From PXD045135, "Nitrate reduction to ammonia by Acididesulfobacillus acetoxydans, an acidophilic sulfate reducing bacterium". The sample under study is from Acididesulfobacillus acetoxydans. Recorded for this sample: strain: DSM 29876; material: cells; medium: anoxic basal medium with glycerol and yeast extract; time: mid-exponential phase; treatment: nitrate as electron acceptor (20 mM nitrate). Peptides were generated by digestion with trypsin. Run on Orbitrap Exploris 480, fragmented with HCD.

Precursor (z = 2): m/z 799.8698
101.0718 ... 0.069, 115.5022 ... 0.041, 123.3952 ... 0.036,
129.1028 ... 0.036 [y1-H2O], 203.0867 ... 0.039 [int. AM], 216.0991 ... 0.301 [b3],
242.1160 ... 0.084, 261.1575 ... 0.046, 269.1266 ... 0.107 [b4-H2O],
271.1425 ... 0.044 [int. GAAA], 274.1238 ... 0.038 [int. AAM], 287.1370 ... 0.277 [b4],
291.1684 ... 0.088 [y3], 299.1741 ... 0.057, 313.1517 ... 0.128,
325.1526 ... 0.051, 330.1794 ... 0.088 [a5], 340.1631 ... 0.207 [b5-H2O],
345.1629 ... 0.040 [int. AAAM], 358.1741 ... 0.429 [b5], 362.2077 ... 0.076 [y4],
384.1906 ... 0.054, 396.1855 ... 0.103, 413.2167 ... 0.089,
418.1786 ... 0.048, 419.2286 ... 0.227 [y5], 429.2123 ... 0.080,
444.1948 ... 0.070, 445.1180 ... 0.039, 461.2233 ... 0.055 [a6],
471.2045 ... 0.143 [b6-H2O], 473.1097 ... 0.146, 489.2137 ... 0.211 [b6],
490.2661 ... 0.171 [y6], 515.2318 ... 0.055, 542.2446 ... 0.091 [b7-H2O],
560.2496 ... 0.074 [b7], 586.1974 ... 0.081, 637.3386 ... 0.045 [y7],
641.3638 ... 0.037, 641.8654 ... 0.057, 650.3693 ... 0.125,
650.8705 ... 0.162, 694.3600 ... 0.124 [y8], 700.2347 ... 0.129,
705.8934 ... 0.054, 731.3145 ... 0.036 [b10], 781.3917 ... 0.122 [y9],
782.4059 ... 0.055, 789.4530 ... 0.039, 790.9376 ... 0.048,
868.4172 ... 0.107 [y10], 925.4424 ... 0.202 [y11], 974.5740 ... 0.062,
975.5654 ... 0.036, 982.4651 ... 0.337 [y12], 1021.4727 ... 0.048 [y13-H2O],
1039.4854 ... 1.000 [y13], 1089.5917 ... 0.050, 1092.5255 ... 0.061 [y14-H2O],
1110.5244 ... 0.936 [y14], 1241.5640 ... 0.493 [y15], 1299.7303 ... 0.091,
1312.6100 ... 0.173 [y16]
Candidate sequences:
* SGAAAMAGGGSSGFAGAGSK - 99%
Mods: none
Calculated mass: 1597.7155 Da
Precursor mass error: +6.0 ppm
Bond coverage: 15 of 19
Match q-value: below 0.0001
Protein: Flagellar motor switch FliN/Type III secretion HrcQb (DEACI_0262, A0A8S0X717)
Neutral mass: 1597.725 Da
Order taken from the database: S1-A3, G18-K20